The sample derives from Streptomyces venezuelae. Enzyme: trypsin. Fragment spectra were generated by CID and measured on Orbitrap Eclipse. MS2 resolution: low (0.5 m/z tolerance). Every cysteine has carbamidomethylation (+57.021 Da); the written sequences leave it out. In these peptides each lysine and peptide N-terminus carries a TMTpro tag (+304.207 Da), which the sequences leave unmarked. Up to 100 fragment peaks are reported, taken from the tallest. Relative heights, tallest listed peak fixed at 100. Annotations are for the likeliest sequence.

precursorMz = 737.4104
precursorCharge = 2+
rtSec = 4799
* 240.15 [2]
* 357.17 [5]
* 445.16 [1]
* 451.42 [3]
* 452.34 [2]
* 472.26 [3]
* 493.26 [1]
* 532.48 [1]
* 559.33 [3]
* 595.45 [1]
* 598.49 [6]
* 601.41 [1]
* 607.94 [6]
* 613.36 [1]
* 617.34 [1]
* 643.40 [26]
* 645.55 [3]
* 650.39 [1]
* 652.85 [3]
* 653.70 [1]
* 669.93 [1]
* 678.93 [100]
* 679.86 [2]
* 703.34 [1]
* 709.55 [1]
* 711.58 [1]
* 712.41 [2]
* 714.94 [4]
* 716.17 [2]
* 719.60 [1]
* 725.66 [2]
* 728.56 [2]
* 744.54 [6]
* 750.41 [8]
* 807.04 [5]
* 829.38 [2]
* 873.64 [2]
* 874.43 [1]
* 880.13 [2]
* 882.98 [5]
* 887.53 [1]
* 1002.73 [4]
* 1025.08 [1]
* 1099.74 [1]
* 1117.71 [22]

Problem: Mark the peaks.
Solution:
m/z 357.17: y4
m/z 472.26: y5 +D
m/z 645.55: b3 +NLL
m/z 744.54: b4 +V
m/z 873.64: b5 +E
m/z 1002.73: b6 +E
m/z 1117.71: b7 +D
m/z 643.40: b9++ +PA
m/z 712.41: y7-H2O
m/z 728.56: precursor-H2O++

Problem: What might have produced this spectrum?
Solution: NLLVEEDPAAV
Posterior probability: 0.99

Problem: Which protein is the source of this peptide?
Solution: Large ribosomal subunit protein uL1 (rplA, A0A5P2ARF9), residues 232 to 242.

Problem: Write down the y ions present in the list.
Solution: y4 and y5.

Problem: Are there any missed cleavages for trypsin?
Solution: None were missed.